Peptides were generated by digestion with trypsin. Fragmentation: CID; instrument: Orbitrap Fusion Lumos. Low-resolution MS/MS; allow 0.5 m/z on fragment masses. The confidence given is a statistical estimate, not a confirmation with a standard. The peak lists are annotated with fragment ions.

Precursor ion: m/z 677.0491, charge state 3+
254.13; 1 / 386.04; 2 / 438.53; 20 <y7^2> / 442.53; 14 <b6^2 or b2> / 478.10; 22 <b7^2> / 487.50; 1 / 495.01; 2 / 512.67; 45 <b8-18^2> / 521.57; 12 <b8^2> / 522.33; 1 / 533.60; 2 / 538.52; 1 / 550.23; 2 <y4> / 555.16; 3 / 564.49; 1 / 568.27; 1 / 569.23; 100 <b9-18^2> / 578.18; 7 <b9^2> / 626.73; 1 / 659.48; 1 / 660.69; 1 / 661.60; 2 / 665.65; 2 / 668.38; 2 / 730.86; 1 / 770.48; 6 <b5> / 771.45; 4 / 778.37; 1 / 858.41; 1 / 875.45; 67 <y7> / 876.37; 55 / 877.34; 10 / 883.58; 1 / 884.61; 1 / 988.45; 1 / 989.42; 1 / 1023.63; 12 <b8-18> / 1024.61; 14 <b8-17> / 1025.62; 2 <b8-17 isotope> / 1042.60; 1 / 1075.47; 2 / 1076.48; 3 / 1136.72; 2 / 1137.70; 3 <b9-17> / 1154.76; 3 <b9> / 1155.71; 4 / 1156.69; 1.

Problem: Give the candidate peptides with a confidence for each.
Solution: [+229.1629]-VLSLQIASIPVEC[+57.0215]SQR
ID confidence: high
Could also be: n/a

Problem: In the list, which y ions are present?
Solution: y4 and y7.

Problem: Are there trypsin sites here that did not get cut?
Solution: No, none.

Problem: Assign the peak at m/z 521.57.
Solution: m/z 521.57 represents b8^2, namely the first 8 residues (VLSLQIAS), charge 2+.

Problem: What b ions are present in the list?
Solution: b5, b7, b8 and b9.